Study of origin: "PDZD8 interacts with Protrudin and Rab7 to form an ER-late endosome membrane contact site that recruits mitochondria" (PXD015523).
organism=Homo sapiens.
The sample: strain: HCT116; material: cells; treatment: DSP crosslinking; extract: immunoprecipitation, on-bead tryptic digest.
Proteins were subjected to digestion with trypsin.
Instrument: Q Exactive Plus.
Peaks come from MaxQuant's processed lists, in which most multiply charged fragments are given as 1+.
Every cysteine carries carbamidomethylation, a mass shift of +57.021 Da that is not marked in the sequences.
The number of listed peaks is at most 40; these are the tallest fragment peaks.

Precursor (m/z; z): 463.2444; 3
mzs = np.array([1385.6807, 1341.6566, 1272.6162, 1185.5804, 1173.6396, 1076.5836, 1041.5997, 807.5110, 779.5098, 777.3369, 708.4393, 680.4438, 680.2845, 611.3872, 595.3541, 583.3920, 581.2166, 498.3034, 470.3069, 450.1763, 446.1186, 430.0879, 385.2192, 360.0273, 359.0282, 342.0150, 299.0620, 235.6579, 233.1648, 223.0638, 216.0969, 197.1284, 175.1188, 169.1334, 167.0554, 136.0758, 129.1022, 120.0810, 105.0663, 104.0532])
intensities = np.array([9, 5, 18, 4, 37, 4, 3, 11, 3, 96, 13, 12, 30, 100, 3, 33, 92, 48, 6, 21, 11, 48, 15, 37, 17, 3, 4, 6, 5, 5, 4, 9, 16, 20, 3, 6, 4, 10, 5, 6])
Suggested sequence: IRDLLPVMCDR (prob. 99%)
Modified residues: only the fixed ones
Elemental formula: C58H102N18O17S2
Calculated monoisotopic mass: 1386.7112 Da
Precursor error: +0.1 ppm
Cleavages seen: 7 of 10
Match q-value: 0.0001
Neutral mass: 1386.711 Da
Order not shown by the fragments: I1-D3, C9-D10
Assigned peaks: 104.0532 = M immonium, 169.1334 = internal PV-CO, 175.1188 = y1+, 197.1284 = internal PV, 385.2192 = b3+, 450.1763 = y3+, 470.3069 = a4+, 498.3034 = b4+, 581.2166 = y4+, 583.3920 = a5+, 611.3872 = b5+, 680.2845 = y5+, 680.4438 = a6+, 708.4393 = b6+, 777.3369 = y6+, 779.5098 = a7+, 807.5110 = b7+